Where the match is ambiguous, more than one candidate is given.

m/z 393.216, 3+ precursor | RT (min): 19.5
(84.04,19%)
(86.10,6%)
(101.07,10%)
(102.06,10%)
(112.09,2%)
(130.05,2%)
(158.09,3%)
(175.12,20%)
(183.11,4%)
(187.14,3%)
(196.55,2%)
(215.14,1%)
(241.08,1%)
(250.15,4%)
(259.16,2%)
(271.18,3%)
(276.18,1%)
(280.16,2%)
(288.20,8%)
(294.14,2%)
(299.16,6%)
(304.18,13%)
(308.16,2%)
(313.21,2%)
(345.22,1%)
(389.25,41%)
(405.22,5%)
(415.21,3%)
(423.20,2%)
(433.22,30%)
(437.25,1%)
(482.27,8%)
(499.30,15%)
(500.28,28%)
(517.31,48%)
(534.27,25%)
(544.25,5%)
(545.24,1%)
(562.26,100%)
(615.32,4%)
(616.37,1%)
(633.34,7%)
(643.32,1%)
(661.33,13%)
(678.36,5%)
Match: RFEEVQTLR [99%]
Modifications: none | Calculated mass: 1176.6251 Da | Bond coverage: 7 of 8 | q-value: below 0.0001 | Protein: Nucleoporin NUP82 (SMACR_05282, A0A8S8ZLS3) | Residues: 818-826 | Stretches of unproven order: R1-F2
Fragment matches: b4 562.26; y4 517.31; y3 389.25; b3 433.22; y4-NH3 500.28; a4 534.27; y1 175.12; imm(E-H2O) 84.04; y4-H2O 499.30; b5 661.33; b2 304.18; imm(Q) 101.07; imm(E) 102.06; y2 288.20; a5 633.34; imm(L/I) 86.10; a3 405.22; b4-H2O 544.25; y4-H2O 2+ 250.15; y2-NH3 271.18; internal-TL-CO 187.14; y1-NH3 158.09; b3-H2O 415.21; imm(R-NH3) 112.09; y4 2+ 259.16; b4-NH3 545.24; y5 616.37; b5-H2O 643.32; a2 276.18; internal-TL 215.14

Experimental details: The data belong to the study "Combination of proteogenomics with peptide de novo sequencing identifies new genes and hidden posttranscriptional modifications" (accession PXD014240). This one is from Sordaria macrospora. The enzyme used for digestion was trypsin.